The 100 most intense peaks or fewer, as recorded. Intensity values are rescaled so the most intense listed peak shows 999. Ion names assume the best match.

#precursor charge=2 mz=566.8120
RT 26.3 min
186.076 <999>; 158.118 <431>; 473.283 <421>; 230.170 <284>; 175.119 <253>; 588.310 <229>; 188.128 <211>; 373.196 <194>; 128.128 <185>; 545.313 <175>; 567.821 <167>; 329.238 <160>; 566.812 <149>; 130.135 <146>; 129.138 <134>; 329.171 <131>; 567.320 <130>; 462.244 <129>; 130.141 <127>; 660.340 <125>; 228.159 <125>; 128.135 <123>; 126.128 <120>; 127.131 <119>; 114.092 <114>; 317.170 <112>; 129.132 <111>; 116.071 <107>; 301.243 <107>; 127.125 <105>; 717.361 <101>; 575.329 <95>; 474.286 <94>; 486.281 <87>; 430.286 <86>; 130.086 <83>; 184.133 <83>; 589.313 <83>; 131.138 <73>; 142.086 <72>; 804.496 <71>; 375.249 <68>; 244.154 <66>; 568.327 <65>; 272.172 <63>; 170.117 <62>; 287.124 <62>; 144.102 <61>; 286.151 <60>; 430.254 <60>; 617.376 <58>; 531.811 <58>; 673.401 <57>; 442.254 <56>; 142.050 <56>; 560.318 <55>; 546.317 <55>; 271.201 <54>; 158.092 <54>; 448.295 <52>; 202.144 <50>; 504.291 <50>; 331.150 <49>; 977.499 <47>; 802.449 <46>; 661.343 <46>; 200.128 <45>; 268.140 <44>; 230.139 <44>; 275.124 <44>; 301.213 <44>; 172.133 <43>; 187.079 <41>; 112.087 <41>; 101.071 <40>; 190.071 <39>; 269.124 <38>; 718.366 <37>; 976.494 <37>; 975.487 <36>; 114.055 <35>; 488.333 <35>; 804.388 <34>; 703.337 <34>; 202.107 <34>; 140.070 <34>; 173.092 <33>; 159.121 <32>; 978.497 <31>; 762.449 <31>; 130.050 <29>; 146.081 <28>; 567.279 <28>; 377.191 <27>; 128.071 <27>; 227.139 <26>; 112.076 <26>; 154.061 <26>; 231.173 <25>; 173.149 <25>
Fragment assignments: 175.12 -> y1 +R | 473.28 -> y4 +GLQ | 588.31 -> y5 +N(deam) | 703.34 -> y6 +D | 804.39 -> y7 +T | 329.24 -> b1 +(tmt)-V | 430.29 -> b2 +T | 545.31 -> b3 +D | 660.34 -> b4 +N(deam) | 717.36 -> b5 +G | 158.09 -> y1-NH3 | 286.15 -> y2-NH3 | 301.24 -> a1 | 566.81 -> p(2+) | 101.07 -> imm(Q) | 112.09 -> imm(R-NH3) | 230.17 -> whole tag | 126.13 -> reporter | 127.13 -> reporter | 127.13 -> reporter | 128.13 -> reporter | 128.14 -> reporter | 129.13 -> reporter | 129.14 -> reporter | 130.14 -> reporter | 130.14 -> reporter | 131.14 -> reporter | 231.17 -> whole tag isotope | 474.29 -> y4 isotope | 546.32 -> b3 isotope | 589.31 -> y5 isotope | 661.34 -> b4 isotope | 718.37 -> b5 isotope
ID: (tmt)-VTDN(deam)GLQR, 99%
Modified residues: a TMT 6/10/11-plex tag on the N-terminus and deamidation on N4 | Precursor error: +0.7 ppm | Explained intensity: 42% | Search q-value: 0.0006 | Source protein: Hexokinase-2 (Hk2, O08528) | Protein positions: 97-104 | Species: Mus musculus | Measured neutral mass: 1131.609 Da

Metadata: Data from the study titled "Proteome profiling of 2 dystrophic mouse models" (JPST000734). Sample organism: Mus musculus. Sample conditions: strain: C57BL/6 background; material: tibialis anterior muscle; health: mixed: healthy and Duchenne muscular dystrophy models; time: 16 weeks of age; multiplexed genotypes: wild type, mdx, mdx52 (3 mice each); fraction: IEF fraction 07. Digestion protease: trypsin. MS/MS on Q Exactive, fragmentation by HCD.